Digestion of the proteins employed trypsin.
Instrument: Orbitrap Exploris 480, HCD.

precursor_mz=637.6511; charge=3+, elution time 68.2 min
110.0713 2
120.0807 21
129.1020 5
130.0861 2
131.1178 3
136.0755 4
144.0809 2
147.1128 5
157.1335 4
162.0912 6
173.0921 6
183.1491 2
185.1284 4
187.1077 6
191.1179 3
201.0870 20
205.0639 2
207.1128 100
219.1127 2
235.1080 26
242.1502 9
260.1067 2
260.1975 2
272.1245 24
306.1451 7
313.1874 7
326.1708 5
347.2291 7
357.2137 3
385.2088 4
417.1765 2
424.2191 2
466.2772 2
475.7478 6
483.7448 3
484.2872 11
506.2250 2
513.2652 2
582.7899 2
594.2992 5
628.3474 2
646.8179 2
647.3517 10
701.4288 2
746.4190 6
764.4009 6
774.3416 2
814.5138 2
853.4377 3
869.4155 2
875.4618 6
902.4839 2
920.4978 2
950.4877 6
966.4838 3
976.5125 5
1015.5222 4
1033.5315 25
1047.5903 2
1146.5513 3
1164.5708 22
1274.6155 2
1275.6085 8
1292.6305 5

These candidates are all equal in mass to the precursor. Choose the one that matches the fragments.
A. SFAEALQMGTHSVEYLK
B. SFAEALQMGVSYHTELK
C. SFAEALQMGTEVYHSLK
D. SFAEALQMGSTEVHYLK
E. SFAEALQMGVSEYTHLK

C - SFAEALQMGTEVYHSLK.

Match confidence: confident, 99%
Peak annotations:
  207.1128 a2
  235.1080 b2
  1033.5315 y9
  272.1245 internal-AEA
  1164.5708 y10
  120.0807 immonium F
  201.0870 internal-AE
  484.2872 y4
  647.3517 y5
  242.1502 internal-LQ
  1275.6085 y11-NH3
  313.1874 internal-ALQ
  347.2291 y3
  306.1451 b3
  746.4190 y6
  875.4618 y7
  173.0921 internal-AE-CO
  976.5125 y8
  147.1128 y1
  1292.6305 y11
  129.1020 y1-H2O
  157.1335 internal-AL-CO
  185.1284 internal-AL
  385.2088 internal-AEAL
  1015.5222 y9-H2O
  136.0755 immonium Y
  1146.5513 y10-H2O
  191.1179 internal-FA-CO
  260.1975 y2
  260.1067 internal-QM
  110.0713 immonium H
  506.2250 b5
  1274.6155 y11-H2O
  582.7899 y10++
  130.0861 y1-NH3
  646.8179 y11++
  774.3416 b14-NH3++
  466.2772 y4-H2O
  417.1765 b4-H2O
  219.1127 internal-FA